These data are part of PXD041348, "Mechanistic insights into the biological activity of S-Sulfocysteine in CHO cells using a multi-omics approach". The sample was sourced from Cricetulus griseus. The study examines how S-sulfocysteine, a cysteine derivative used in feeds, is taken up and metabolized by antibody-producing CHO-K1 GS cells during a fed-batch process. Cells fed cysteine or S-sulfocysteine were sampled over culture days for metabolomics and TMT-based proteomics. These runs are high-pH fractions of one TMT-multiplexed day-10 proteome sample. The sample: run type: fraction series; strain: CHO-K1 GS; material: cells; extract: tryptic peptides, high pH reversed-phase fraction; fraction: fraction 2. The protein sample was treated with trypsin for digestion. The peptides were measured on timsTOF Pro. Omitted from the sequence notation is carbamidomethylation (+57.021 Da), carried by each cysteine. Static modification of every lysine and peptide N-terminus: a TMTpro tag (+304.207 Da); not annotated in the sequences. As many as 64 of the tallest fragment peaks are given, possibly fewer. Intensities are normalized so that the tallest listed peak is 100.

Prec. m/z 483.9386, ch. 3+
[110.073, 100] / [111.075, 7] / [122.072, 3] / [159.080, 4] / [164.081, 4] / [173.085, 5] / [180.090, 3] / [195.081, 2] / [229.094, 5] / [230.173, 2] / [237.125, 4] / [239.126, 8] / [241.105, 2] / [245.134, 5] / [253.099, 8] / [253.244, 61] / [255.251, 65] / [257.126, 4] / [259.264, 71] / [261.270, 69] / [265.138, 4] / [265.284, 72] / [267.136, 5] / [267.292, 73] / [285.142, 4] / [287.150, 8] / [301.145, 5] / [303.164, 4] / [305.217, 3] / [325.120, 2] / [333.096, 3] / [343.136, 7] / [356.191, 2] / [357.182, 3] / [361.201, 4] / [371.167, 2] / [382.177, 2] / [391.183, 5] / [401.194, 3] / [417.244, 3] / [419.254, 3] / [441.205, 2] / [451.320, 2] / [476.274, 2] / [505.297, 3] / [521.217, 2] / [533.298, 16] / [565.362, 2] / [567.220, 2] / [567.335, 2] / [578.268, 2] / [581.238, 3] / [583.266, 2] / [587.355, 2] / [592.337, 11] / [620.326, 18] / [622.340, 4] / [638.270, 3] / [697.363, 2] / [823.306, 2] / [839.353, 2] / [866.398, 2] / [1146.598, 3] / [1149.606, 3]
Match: NNSHNQK
Estimated confidence: moderate, 75%
Fragment assignments: 451.320 y1 +K, 419.254 b1 +N, 533.298 b2 +N, 620.326 b3 +S, 505.297 a2, 592.337 a3, 110.073 immonium H, 305.217 whole tag, 111.075 immonium H isotope